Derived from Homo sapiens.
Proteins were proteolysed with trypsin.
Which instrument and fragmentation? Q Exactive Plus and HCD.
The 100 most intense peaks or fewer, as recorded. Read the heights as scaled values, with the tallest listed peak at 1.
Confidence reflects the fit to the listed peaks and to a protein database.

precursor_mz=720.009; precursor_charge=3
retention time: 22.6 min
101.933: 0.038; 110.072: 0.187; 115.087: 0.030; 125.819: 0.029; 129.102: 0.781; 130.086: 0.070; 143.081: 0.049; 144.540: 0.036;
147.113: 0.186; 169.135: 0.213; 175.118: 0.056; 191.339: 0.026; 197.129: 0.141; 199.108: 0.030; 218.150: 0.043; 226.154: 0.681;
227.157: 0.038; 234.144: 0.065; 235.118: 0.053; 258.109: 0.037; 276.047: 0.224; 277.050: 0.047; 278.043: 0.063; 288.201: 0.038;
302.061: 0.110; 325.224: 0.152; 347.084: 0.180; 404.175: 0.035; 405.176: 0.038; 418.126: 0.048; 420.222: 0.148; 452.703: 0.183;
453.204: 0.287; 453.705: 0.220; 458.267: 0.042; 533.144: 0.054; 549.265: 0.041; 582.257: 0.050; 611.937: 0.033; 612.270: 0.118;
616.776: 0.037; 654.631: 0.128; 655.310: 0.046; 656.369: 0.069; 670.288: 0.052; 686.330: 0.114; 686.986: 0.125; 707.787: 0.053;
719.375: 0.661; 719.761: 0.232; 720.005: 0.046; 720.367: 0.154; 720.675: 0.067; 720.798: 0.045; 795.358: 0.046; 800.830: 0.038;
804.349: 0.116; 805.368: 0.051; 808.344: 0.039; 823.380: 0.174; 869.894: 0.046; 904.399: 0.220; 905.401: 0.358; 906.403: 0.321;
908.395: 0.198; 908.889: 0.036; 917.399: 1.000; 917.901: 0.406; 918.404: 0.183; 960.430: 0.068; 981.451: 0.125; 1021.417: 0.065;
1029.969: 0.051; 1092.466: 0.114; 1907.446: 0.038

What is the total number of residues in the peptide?
Length: 18 residues.

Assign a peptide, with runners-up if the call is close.
VPKPESGC[Carbamidomethyl]TEIHHHEWSK [high]

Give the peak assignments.
110.072: imm. H
129.102: y1-H2O
130.086: y1-NH3
147.113: y1
169.135: a2
197.129: b2
226.154: internal PK
227.157: internal PK isotope
234.144: y2
325.224: b3
420.222: y3
549.265: y4
611.937: y15+++
654.631: y16+++
686.330: y5
686.986: y17+++
720.005: precursor+++
795.358: y13-H2O++
804.349: y13++
805.368: b14++
823.380: y6
869.894: b15++
908.395: y15-H2O++
908.889: y15-H2O++ isotope
917.399: y15++
917.901: y15++ isotope
918.404: y15++ 2nd isotope
960.430: y7
981.451: y16++
1029.969: y17++